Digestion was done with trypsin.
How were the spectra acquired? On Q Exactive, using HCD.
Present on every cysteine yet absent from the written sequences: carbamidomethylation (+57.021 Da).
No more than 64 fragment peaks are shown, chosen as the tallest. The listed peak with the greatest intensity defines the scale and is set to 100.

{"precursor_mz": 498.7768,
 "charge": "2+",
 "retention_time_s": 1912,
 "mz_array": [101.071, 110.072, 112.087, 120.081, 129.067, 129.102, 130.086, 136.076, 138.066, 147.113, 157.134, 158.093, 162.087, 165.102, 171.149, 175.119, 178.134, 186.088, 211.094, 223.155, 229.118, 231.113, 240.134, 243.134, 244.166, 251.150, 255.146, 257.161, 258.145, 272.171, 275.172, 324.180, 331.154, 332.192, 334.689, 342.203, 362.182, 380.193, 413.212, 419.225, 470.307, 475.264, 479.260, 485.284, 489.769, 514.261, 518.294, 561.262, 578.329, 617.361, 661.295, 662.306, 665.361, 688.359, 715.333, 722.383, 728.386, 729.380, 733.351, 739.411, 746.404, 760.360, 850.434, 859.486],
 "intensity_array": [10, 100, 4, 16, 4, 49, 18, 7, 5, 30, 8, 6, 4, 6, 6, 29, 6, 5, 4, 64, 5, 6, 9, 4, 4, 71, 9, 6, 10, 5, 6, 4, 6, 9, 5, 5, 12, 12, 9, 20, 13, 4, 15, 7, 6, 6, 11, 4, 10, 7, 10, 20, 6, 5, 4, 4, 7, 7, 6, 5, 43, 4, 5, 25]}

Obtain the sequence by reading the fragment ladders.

Precursor m/z 498.7768 at 2+ works out to 995.539 Da neutral mass.

y-ion ladder, read starting at the C-terminus, from H2O plus a proton (19.018):
y1 147.113: +128.095 = K
y2 275.172: +128.059 = Q
y3 332.192: +57.020 = G
y4 419.225: +87.033 = S
y5 518.294: +99.069 = V
y6 617.361: +99.067 = V
y7 746.404: +129.043 = E
y8 859.486: +113.082 = L/I
The gap from the last y ion to the whole peptide (MH+) is 137.06, which corresponds to H

b ladder from the N-terminus, baseline proton = 1.007:
b2 251.150: +250.143 = possibly H + L/I (order not shown)
b3 380.193: +129.043 = E
b4 479.260: +99.067 = V
b5 578.329: +99.069 = V
b6 665.361: +87.032 = S
b7 722.383: +57.022 = G
b8 850.434: +128.051 = Q
MH+ less water exceeds the last b ion by 128.10, corresponding to K

Match: HLEVVSGQK, calculated mass 995.540 Da. These steps cannot tell L from I.

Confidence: very strong
Assignments: [(147.113, "y1"), (275.172, "y2"), (332.192, "y3"), (419.225, "y4"), (518.294, "y5"), (617.361, "y6"), (746.404, "y7"), (859.486, "y8"), (251.150, "b2"), (380.193, "b3"), (479.260, "b4"), (240.134, "b4++"), (578.329, "b5"), (665.361, "b6"), (722.383, "b7"), (850.434, "b8"), (129.102, "y1-H2O"), (130.086, "y1-NH3"), (257.161, "y2-H2O"), (258.145, "y2-NH3"), (728.386, "y7-H2O"), (729.380, "y7-NH3"), (362.182, "b3-H2O"), (324.180, "b6-H2O++"), (223.155, "a2"), (489.769, "precursor-H2O++"), (158.093, "int(GQ-CO)"), (186.088, "int(GQ)"), (229.118, "int(EV)"), (243.134, "int(LE)"), (342.203, "int(LEV)"), (101.071, "imm. Q"), (110.072, "imm. H")]